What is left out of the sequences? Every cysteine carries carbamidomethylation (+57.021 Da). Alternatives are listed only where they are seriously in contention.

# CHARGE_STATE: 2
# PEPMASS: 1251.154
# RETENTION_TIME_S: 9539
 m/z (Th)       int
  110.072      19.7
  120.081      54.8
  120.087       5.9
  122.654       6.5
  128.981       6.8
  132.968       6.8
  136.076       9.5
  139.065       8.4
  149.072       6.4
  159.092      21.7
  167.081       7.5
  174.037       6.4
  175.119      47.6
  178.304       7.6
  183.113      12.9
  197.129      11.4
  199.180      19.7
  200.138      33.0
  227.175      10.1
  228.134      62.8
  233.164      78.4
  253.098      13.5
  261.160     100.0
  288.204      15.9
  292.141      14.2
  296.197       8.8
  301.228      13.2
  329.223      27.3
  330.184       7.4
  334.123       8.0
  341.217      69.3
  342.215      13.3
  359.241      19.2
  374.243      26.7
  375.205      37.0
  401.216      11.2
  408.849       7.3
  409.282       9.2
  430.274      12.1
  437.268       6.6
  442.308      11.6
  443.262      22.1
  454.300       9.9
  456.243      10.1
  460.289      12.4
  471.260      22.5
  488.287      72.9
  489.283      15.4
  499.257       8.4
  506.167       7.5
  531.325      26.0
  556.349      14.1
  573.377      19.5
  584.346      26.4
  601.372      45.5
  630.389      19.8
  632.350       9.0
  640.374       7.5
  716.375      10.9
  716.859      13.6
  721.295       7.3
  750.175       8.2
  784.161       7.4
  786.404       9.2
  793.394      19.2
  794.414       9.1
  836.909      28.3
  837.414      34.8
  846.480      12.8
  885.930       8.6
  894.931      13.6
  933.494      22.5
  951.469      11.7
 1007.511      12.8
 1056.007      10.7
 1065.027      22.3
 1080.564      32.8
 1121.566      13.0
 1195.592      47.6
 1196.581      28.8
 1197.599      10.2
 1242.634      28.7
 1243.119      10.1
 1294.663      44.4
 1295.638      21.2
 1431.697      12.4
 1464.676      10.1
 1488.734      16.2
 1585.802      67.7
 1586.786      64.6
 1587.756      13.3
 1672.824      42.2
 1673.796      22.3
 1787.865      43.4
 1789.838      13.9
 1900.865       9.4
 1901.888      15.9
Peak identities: 175.119 is y1 +R; 288.204 is y2 +L; 359.241 is y3 +A; 430.274 is y4 +A; 531.325 is y5 +T; 630.389 is y6 +V; 846.480 is y8 +SE; 933.494 is y9 +S; 1080.564 is y10 +F; 1195.592 is y11 +D; 1294.663 is y12 +V; 1431.697 is y13 +H; 716.375 is y13++; 1488.734 is y14 +G; 1585.802 is y15 +P; 793.394 is y15++; 1672.824 is y16 +S; 836.909 is y16++; 1787.865 is y17 +D; 1007.511 is y19++ +LI; 261.160 is b2 +FL; 374.243 is b3 +I; 488.287 is b4 +N; 601.372 is b5 +L; 342.215 is y3-NH3; 885.930 is y17-NH3++; 1056.007 is y20-NH3++; 471.260 is b4-NH3; 584.346 is b5-NH3; 233.164 is a2; 460.289 is a4; 573.377 is a5; 1242.634 is prec-NH3++; 199.180 is internal LI-CO; 200.138 is internal IN-CO; 227.175 is internal LI; 228.134 is internal IN; 292.141 is internal PGH; 341.217 is internal LIN; 454.300 is internal LINL; 456.243 is internal NLID; 110.072 is Imm-H; 120.081 is Imm-F; 837.414 is y16++ iso1
Suggested sequence: FLINLIDSPGHVDFSSEVTAALR
Assignment confidence: firm, 99%
Mods: none
Formula: C113H177N29O35
Calculated mass: 2500.2962 Da
Bonds covered: 20 of 22
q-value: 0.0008
Source protein: Elongation factor 2 (DASC09_040460, A0AAV5QQ82)
Location: 98-120
Measured neutral mass: 2500.293 Da
Stretches of unproven order: F1-L2, S16-E17

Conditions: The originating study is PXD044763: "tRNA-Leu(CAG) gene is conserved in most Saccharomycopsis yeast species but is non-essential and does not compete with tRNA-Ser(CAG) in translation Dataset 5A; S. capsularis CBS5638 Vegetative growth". Source organism: Saccharomycopsis capsularis. Sample details: strain: CBS5638; material: cells; time: 3 days (vegetative growth); medium: YPD agar. The peptides come from proteins digested with trypsin. The fragmentation method was HCD, and the measurements were made on Q Exactive.